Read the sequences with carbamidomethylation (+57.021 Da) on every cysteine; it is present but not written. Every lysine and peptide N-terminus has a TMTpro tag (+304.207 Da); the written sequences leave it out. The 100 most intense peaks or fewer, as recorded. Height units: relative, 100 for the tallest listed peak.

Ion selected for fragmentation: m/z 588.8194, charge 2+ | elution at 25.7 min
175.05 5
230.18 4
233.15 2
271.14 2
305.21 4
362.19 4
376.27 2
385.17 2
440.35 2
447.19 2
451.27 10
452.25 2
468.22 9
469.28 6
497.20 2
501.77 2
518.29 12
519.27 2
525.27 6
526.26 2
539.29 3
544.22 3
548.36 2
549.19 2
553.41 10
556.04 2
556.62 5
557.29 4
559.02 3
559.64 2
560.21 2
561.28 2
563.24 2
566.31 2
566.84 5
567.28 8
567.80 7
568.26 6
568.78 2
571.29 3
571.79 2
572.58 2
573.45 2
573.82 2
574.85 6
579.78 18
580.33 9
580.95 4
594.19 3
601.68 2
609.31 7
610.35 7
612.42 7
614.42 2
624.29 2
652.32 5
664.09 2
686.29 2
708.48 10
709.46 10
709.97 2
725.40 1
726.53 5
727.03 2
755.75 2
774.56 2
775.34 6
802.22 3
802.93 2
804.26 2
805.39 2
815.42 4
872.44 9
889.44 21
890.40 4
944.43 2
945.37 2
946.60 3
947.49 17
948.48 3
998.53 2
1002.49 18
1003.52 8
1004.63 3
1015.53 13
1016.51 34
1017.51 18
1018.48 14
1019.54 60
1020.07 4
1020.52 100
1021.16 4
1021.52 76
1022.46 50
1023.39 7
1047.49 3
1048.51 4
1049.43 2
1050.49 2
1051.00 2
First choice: GYSYNIR
P(correct): 90%
PTMs: only the fixed ones
Molecular formula: C47[13C]7H82N12[15N]2O15
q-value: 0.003
Protein match: DNA primase large subunit (PRIM2, P49643)
Species: Homo sapiens
Order not fixed by the main ion series: none
Annotated peaks: 175.05: y(1) | 652.32: y(5) | 815.42: y(6) | 362.19: b(1) | 525.27: b(2) | 612.42: b(3) | 775.34: b(4) | 889.44: b(5) | 1002.49: b(6) | 385.17: y(3)-NH3 | 594.19: b(3)-H2O | 872.44: b(5)-NH3 | 579.78: prec-H2O(2+) | 526.26: b(2) isotope | 890.40: b(5) isotope | 1003.52: b(6) isotope

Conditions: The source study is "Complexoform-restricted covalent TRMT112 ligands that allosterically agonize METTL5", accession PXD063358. Organism of origin: Homo sapiens. Ramos cells treated with competitors (50 µM, 3 h) then alkyne probes (10 µM, 1 h); lysate click-conjugated to biotin-azide, streptavidin-enriched, on-bead trypsin digest, TMT labelled, fractionated; C18 nanoLC, Orbitrap MS3-based TMT quantification. The sample: strain: Ramos; material: cells; extract: streptavidin enrichment of probe-labelled proteins (protein-directed ABPP); method: TMT multiplex, MS3, Orbitrap; multiplexed conditions: DMSO or competitors FWG-1A, FWG-1B, FWG-2A, FWG-2B (50 µM, 3 h) followed by alkyne probes FWG-3A, FWG-3B, FWG-4A, FWG-4B (10 µM, 1 h); fraction: 08. Proteins were subjected to digestion with trypsin. For these spectra the fragmentation method was CID. Fragments were measured at unit resolution, so match them within 0.5 m/z.